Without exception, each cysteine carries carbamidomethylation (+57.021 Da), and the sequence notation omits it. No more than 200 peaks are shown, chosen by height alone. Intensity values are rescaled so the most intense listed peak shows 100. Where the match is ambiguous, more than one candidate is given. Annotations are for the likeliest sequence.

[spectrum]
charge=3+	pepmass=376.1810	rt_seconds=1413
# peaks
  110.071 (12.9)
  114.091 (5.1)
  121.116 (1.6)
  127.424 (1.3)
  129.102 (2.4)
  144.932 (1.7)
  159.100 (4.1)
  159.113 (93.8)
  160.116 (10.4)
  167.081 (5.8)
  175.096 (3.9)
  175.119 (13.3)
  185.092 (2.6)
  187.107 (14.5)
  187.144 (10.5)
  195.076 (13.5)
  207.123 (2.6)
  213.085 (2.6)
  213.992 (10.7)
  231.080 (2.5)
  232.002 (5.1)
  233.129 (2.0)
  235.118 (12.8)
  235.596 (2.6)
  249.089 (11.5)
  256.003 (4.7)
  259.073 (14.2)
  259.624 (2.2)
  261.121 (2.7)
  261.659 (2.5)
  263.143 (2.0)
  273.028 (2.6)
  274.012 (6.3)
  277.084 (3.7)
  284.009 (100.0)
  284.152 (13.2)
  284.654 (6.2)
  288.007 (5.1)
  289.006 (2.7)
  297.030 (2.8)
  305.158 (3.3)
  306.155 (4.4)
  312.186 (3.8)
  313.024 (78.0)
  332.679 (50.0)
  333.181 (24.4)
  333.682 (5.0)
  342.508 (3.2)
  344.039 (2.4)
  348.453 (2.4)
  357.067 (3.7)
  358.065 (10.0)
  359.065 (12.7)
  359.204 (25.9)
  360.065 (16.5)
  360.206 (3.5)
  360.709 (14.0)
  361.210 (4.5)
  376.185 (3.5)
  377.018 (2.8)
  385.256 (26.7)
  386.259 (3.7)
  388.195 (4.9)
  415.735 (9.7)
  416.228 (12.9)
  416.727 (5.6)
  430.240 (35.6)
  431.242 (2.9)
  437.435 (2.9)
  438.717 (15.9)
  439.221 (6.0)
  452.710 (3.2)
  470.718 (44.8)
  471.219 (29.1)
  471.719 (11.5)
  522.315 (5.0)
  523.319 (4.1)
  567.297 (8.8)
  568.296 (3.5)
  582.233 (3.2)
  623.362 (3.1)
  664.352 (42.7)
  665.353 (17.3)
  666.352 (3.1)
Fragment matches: H immonium at 110.071 | a2+ at 159.113 | a2+ isotope at 160.116 | int PS-H2O at 167.081 | y1+ at 175.119 | int PS at 185.092 | b2+ at 187.107 | int PH-CO at 207.123 | int PH at 235.118 | int M[+15.9949]E-CO at 249.089 | int M[+15.9949]E-H2O at 259.073 | int M[+15.9949]E at 277.084 | y5++ at 284.152 | y5++ isotope at 284.654 | int PHA at 306.155 | y6++ at 332.679 | y6++ isotope at 333.181 | y6++ 2nd isotope at 333.682 | y3+ at 359.204 | y3+ isotope at 360.206 | y7-H2O++ at 388.195 | y4+ at 430.240 | y4+ isotope at 431.242 | y8-CH4SO++ at 438.717 | y8-CH4SO++ isotope at 439.221 | y8++ at 470.718 | y8++ isotope at 471.219 | y8++ 2nd isotope at 471.719 | y5+ at 567.297 | y5+ isotope at 568.296 | y6+ at 664.352 | y6+ isotope at 665.353 | y6+ 2nd isotope at 666.352
Top candidate: SVM[+15.9949]EPHAPSR
Estimated probability: 99%
Modifications: oxidation on M3
Monoisotopic mass: 1125.5237 Da
Error: -2.2 ppm
Organism: Homo sapiens
Observed mass: 1125.521 Da

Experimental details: The biological material was derived from Homo sapiens. Frag. method: HCD.